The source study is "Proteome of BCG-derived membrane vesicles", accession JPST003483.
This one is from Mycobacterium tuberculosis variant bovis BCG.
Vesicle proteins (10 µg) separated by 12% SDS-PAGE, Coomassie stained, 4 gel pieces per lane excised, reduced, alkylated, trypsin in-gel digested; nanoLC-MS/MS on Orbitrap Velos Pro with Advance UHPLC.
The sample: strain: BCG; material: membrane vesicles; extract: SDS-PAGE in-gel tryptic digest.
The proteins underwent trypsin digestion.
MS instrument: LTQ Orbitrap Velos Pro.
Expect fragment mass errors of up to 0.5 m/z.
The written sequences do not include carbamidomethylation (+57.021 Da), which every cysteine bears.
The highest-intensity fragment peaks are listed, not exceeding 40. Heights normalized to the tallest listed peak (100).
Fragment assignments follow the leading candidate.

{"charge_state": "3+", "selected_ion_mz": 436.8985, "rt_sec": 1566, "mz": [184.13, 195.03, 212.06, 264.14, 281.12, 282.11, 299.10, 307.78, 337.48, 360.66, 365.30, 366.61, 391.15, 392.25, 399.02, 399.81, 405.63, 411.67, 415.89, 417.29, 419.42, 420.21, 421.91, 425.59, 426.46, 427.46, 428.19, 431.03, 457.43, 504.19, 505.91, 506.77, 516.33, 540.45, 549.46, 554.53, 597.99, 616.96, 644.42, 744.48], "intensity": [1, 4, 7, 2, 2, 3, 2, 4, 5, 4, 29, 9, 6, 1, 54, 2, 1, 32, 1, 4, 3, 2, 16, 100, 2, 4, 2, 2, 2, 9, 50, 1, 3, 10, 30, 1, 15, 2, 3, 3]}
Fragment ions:
mz,ion
195.03,b2-NH3
212.06,b2
281.12,b3-H2O
307.78,y4++
365.30,y5++
366.61,y9+++
399.02,y10+++
417.29,b8-H2O++
421.91,y6++
457.43,y7++
505.91,y8++
540.45,y9-H2O++
549.46,y9++
597.99,y10++
Leading candidate: NPSPALDRPWR (near certain, 99%)
PTMs: none | Theoretical neutral mass: 1307.6735 Da | Mass error: +0.2 ppm | Share of listed intensity explained: 54% | Bond coverage: 7 of 10 | From protein: Hydrolase (cocE_1, A0A045ISS9) | Protein positions: 4-14 | Taxon: Mycobacterium tuberculosis | Residues the ladder does not order: R8-R11